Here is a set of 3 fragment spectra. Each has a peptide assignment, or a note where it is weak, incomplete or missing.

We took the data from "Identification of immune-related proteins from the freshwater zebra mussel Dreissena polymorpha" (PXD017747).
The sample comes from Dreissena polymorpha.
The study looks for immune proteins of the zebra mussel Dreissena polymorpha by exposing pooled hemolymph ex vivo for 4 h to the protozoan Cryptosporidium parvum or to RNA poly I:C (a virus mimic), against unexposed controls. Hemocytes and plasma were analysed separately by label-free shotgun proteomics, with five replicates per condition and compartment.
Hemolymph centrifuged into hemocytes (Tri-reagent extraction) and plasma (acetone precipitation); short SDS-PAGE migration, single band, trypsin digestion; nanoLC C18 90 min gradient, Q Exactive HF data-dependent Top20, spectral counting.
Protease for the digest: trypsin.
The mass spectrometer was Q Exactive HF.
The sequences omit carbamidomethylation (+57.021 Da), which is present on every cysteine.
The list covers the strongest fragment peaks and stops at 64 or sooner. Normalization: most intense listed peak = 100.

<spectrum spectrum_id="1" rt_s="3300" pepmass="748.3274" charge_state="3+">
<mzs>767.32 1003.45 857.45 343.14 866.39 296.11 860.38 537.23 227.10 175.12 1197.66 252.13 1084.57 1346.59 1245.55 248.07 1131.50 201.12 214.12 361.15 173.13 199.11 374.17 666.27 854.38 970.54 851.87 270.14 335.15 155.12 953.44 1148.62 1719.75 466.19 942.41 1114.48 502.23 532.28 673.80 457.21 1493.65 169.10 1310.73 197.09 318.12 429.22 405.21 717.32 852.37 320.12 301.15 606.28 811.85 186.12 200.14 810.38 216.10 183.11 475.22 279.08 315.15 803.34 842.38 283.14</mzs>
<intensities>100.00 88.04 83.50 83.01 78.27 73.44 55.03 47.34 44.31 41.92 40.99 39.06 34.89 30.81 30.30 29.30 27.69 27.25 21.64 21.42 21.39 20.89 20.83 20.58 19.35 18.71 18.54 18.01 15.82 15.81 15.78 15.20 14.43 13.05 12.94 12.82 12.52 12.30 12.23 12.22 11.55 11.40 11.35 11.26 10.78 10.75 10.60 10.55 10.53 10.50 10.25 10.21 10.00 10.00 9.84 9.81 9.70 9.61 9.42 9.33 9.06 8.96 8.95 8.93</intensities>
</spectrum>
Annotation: 175.12 is y1 +R; 335.15 is y2 +C; 466.19 is y3 +M; 537.23 is y4 +A; 666.27 is y5 +E; 767.32 is y6 +T; 866.39 is y7 +V; 1003.45 is y8 +H; 502.23 is y8 2+; 1131.50 is y9 +Q; 1245.55 is y10 +N; 1346.59 is y11 +T; 673.80 is y11 2+; 1493.65 is y12 +F; 811.85 is y13 2+ +E; 1719.75 is y14 +P; 860.38 is y14 2+; 201.12 is b2 +LS; 361.15 is b3 +C; 318.12 is y2-NH3; 1114.48 is y9-NH3; 803.34 is y13-NH3 2+; 851.87 is y14-NH3 2+; 183.11 is b2-H2O; 343.14 is b3-H2O; 173.13 is a2; 199.11 is internal PE-CO; 216.10 is internal TN; 227.10 is internal PE; 248.07 is internal SC; 374.17 is internal PEF; 475.22 is internal PEFT; 717.32 is internal PEFTNQ
Suggested sequence: LSCYPEFTNQHVTEAMCR, probability 0.75
Observed mass: 2241.960 Da

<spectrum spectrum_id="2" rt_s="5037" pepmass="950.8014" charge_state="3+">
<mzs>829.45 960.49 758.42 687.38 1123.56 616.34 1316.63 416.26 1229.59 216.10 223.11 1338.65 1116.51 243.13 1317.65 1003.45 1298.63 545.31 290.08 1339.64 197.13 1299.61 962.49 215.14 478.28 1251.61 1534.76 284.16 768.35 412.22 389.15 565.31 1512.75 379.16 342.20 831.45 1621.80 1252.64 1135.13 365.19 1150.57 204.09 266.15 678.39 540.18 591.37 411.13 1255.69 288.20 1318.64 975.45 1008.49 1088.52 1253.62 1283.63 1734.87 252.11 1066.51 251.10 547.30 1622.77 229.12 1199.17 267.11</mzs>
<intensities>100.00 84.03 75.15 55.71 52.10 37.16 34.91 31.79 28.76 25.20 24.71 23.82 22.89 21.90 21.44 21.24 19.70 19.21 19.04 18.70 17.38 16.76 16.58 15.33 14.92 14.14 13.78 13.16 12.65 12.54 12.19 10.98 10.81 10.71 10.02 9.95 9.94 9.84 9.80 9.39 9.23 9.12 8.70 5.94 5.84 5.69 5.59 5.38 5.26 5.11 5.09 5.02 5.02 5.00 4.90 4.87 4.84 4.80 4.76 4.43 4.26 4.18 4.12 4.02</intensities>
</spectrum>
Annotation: 288.20 is y2 +LR; 416.26 is y4 +GA; 545.31 is y5 +E; 616.34 is y6 +A; 687.38 is y7 +A; 758.42 is y8 +A; 829.45 is y9 +A; 960.49 is y10 +M; 1123.56 is y11 +Y; 1251.61 is y12 +Q; 1338.65 is y13 +S; 1534.76 is y15 +PV; 1621.80 is y16 +S; 1734.87 is y17 +L; 251.10 is b2 +SY; 411.13 is b3 +C; 540.18 is b4 +E; 1003.45 is b9; 1116.51 is b10 +L; 1229.59 is b11 +L; 1316.63 is b12 +S; 1512.75 is b14 +PV; 1298.63 is b12-H2O; 223.11 is a2; 1088.52 is a10; 197.13 is internal PV; 216.10 is internal SQ; 229.12 is internal EV; 252.11 is internal GGH; 266.15 is internal SPV-H2O; 284.16 is internal SPV; 290.08 is internal CE; 342.20 is internal EVL; 365.19 is internal LGGH; 379.16 is internal SQY; 389.15 is internal CEV; 412.22 is internal PVSQ
Suggested sequence: SYCEVLGGHLLSPVSQYMAAAAEGALR, probability 0.75
Observed mass: 2849.382 Da

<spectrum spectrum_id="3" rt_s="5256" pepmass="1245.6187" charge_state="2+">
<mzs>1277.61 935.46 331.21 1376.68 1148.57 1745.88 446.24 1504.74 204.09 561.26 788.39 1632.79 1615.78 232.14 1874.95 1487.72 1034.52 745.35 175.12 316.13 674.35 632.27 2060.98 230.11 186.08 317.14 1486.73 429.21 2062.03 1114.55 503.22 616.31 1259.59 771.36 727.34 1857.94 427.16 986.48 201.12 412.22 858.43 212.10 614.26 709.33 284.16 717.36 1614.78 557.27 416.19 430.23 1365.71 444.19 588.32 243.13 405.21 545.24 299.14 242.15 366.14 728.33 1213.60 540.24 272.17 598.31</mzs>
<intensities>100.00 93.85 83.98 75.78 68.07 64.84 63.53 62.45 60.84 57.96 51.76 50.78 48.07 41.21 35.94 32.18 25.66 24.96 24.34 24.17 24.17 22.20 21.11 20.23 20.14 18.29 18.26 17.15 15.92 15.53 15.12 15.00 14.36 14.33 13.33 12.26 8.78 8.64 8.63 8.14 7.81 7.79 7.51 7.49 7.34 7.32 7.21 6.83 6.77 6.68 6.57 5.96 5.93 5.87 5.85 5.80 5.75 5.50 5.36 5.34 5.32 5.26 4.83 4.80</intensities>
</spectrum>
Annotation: 175.12 is y1 +R; 232.14 is y2 +G; 331.21 is y3 +V; 446.24 is y4 +D; 561.26 is y5 +D; 674.35 is y6 +I; 788.39 is y7 +N; 935.46 is y8 +F; 1034.52 is y9 +V; 1148.57 is y10 +N; 1277.61 is y11 +E; 1376.68 is y12 +V; 1504.74 is y13 +Q; 1632.79 is y14 +Q; 1745.88 is y15 +L; 2060.98 is y17 +WE; 201.12 is b2 +IS; 430.23 is b4 +TQ; 616.31 is b5 +W; 745.35 is b6 +E; 858.43 is b7 +L; 986.48 is b8 +Q; 1114.55 is b9 +Q; 429.21 is y4-NH3; 771.36 is y7-NH3; 1259.59 is y11-H2O; 1486.73 is y13-H2O; 1487.72 is y13-NH3; 1614.78 is y14-H2O; 1615.78 is y14-NH3; 284.16 is b3-H2O; 412.22 is b4-H2O; 727.34 is b6-H2O; 728.33 is b6-NH3; 588.32 is a5; 717.36 is a6; 212.10 is internal TQ-H2O; 230.11 is internal TQ; 242.15 is internal LQ; 243.13 is internal EL; 299.14 is internal STQ-H2O; 316.13 is internal WE; 317.14 is internal STQ; 416.19 is internal TQW; 444.19 is internal QWE; 503.22 is internal STQW; 545.24 is internal TQWE; 557.27 is internal QWEL
Suggested sequence: ISTQWELQQVENVFNIDDVGR, probability 0.75
Observed mass: 2489.223 Da